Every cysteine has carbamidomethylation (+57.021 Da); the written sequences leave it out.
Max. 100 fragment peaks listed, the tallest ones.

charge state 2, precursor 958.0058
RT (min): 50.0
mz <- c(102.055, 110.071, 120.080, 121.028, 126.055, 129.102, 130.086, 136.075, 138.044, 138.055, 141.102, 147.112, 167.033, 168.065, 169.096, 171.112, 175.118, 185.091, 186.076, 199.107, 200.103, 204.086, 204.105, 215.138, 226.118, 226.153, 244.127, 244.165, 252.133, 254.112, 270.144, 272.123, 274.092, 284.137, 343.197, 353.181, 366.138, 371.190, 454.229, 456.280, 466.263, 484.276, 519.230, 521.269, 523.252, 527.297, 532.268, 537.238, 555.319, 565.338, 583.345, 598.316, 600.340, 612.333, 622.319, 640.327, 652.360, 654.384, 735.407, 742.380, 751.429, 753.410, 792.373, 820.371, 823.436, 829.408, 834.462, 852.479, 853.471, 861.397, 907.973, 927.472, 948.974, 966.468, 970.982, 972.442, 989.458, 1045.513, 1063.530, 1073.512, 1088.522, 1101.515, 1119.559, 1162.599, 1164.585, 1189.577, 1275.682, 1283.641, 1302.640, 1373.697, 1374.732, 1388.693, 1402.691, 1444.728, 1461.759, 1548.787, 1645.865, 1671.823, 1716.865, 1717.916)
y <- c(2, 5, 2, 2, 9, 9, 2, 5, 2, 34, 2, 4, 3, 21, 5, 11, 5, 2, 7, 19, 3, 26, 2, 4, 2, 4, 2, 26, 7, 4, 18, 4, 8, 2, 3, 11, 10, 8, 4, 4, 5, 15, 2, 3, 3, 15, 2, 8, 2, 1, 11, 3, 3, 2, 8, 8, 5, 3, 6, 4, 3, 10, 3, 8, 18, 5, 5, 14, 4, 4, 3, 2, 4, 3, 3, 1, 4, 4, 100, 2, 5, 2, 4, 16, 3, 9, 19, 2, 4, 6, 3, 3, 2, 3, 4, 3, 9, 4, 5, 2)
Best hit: TPAPSSVLVPHSSQPWPK
Estimated probability: 99%
Modifications: none
Formula: C88H135N23O25
Error: -1.5 ppm
Bonds covered: 14 of 17
Source protein: Uncharacterized protein SPEM2 (SPEM2, Q0P670)
Species: Homo sapiens
Residues whose order the peaks leave open: T1-P2, S13-Q14, P15-W16
Peak assignments: 110.071 (H immonium), 129.102 (y1-H2O), 130.086 (y1-NH3), 141.102 (int(PA-CO)), 147.112 (y1), 169.096 (int(PA)), 171.112 (a2), 185.091 (int(PS)), 199.107 (b2), 226.118 (int(QP)), 226.153 (y2-H2O), 244.165 (y2), 252.133 (b3-H2O), 254.112 (int(PSS-H2O)), 270.144 (b3), 272.123 (int(PSS)), 284.137 (int(PW)), 353.181 (int(PAPS)), 371.190 (int(PSSV)), 454.229 (b5), 484.276 (int(PSSVL)), 523.252 (b6-H2O), 527.297 (y4), 532.268 (y9 2+), 537.238 (int(PHSSQ)), 583.345 (int(PSSVLV)), 612.333 (a7), 622.319 (b7-H2O), 640.327 (b7), 735.407 (b8-H2O), 742.380 (y6), 753.410 (b8), 823.436 (y15 2+), 829.408 (y7), 834.462 (b9-H2O), 852.479 (b9), 966.468 (y8), 1045.513 (y9-H2O), 1063.530 (y9), 1162.599 (y10), 1275.682 (y11), 1374.732 (y12), 1388.693 (b14), 1461.759 (y13), 1548.787 (y14), 1645.865 (y15), 1671.823 (b16)

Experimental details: The biological source of the sample is Homo sapiens. Sample details: material: ejaculated spermatozoa. Peptides were produced with trypsin as the protease. Ions fragmented via HCD.